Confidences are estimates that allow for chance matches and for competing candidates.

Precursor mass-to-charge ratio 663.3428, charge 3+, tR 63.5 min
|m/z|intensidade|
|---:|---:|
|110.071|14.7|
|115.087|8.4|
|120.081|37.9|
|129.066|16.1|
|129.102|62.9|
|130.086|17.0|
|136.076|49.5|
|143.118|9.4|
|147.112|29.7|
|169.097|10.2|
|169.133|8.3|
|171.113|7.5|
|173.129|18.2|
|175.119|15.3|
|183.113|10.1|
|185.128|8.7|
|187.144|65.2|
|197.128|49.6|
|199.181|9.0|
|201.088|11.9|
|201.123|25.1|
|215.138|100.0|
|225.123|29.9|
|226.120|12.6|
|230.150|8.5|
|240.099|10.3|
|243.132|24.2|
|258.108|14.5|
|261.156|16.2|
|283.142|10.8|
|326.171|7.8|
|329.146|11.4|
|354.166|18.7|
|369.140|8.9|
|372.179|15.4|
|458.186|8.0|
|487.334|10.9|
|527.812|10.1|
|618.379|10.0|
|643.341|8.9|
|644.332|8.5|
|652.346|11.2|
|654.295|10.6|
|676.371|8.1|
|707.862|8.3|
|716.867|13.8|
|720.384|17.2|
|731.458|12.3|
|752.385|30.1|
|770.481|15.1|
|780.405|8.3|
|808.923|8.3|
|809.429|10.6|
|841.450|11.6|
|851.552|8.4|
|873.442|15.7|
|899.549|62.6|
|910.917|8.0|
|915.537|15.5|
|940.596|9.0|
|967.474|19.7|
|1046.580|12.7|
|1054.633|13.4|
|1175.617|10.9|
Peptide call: EIEIAEQEM[Oxidation]PALMALRK
Match confidence: almost certain
Mods: oxidation on M9
Calculated mass: 1987.0118 Da
Mass error: -2.6 ppm
Share of listed intensity explained: 49%
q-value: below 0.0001
Precursor neutral mass: 1987.007 Da
Annotated peaks:
- a2, 215.138
- y1-H2O, 129.102
- y8, 899.549
- y13^2, 752.385
- b2-H2O, 225.123
- y1, 147.112
- b2, 243.132
- b3-H2O, 354.166
- y13-CH4SO^2, 720.384
- y1-NH3, 130.086
- y15^2, 873.442
- b3, 372.179
- y12^2, 716.867
- y9, 1046.580
- y6, 731.458
- y15-CH4SO^2, 841.450
- int AEQ, 329.146
- y11^2, 652.346
- y10, 1175.617
- y4, 487.334
- y14^2 iso1, 809.429
- y5, 618.379
- y11-H2O^2, 643.341
- y14^2, 808.923
- y12-H2O^2, 707.862
- int AEQE, 458.186

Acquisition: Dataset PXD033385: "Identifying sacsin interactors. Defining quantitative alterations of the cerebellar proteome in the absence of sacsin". Species listed for the study: Homo sapiens and Mus musculus. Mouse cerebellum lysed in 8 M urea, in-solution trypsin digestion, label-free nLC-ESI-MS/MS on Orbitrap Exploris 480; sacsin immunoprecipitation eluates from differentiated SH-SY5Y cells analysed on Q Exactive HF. Conditions of this sample: strain: C57BL/6; material: cerebellum; genotype: wild type; extract: whole tissue lysate (8 M urea); method: Orbitrap Exploris 480. The proteins underwent trypsin digestion. Fragmentation was done with HCD.